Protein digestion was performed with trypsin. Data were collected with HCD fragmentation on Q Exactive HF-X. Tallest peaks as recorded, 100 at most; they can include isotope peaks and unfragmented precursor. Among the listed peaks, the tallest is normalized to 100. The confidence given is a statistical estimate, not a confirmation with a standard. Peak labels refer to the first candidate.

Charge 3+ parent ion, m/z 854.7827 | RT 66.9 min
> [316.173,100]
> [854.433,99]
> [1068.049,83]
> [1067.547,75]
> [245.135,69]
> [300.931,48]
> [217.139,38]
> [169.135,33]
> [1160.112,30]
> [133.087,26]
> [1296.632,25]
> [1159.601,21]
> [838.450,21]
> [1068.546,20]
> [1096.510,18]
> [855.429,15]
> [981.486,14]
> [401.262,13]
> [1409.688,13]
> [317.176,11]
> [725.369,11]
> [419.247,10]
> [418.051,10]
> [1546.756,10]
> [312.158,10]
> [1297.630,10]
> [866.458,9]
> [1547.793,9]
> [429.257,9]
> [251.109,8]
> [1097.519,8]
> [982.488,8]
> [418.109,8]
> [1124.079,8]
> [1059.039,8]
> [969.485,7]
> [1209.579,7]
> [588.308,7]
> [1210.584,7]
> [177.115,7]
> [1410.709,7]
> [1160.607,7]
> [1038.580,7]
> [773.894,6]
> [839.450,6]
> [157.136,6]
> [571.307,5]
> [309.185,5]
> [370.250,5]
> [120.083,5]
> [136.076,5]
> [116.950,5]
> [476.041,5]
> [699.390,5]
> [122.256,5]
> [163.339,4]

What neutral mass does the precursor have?
With 1.00728 as the proton mass, (m/z − 1.00728) × 3 = 2561.326 Da.

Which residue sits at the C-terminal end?
R, arginine.

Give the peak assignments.
419.247: y3 | 866.458: y7 | 981.486: y8 | 1096.510: y9 | 1209.579: y10 | 1296.632: y11 | 1409.688: y12 | 1546.756: y13 | 773.894: y13++ | 969.485: y16++ | 1067.547: y18++ | 1124.079: y19++ | 1159.601: y20++ | 245.135: b2 | 316.173: b3 | 429.257: b4 | 1059.039: y18-NH3++ | 217.139: a2 | 401.262: a4 | 312.158: int. PVD | 588.308: int. PVDYL | 725.369: int. PVDYLH | 120.083: Imm-F | 136.076: Imm-Y | 317.176: b3 isotope | 982.488: y8 isotope | 1068.049: y18++ isotope | 1068.546: y18++ 2nd isotope | 1097.519: y9 isotope | 1160.112: y20++ isotope | 1160.607: y20++ 2nd isotope | 1210.584: y10 isotope | 1297.630: y11 isotope

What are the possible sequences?
LMALPVDYLHLSLN[+0.9840]DAFQTPFR 0.99

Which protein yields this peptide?
NADH-dependent flavin oxidoreductase (C122C_0275, A0A9Q3SXV0, Leuconostoc gasicomitatum), residues 251 to 272.

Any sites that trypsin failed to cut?
Zero.

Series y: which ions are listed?
y3, y7, y8, y9, y10, y11, y12, y13, y16, y18, y19 and y20.

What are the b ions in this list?
b2, b3 and b4.